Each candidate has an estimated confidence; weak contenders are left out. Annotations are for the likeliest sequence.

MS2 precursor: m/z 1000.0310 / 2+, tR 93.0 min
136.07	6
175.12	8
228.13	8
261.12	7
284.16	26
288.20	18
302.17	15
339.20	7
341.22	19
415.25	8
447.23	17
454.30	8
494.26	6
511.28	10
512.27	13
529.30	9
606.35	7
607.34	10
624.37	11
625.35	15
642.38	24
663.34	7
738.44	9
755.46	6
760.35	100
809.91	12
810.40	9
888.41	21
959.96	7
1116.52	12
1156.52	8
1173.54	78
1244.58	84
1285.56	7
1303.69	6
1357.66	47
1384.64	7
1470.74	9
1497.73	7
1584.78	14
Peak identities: y7 (760.35), y12 (1244.58), y11 (1173.54), y13 (1357.66), b3-H2O (284.16), b6 (642.38), y8 (888.41), int LLN (341.22), y4 (447.23), b6-NH3 (625.35), b3 (302.17), y15 (1584.78), b5-NH3 (512.27), y10 (1116.52), b6-H2O (624.37), b5-H2O (511.28), y14 (1470.74), b7-NH3 (738.44), b5 (529.30), y1 (175.12), b4 (415.25), y11-NH3 (1156.52), int LLNL (454.30), int LN (228.13), int LQP (339.20), b7 (755.46)
Top hit: STLLNLLAGDLQPSEGQSR 0.99
Mods: none
Explained intensity: 84%
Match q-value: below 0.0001
From protein: ABC transporter domain-containing protein (AXG93_4343s1270, A0A176VU79)
Protein positions: 544-562
Neutral mass: 1998.047 Da

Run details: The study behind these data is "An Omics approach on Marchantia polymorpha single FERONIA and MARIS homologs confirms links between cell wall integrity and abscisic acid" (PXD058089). Source organism: Marchantia polymorpha. Conditions of this sample: run type: fraction series; material: thallus with rhizoids; pooled conditions: Tak-1, Tak-2, Mpfer-1, Mpmri-1; extract: strong cation exchange fractionation; fraction: SCX fraction 8. Digestion was done with trypsin. Run on Q Exactive Plus, fragmented with HCD.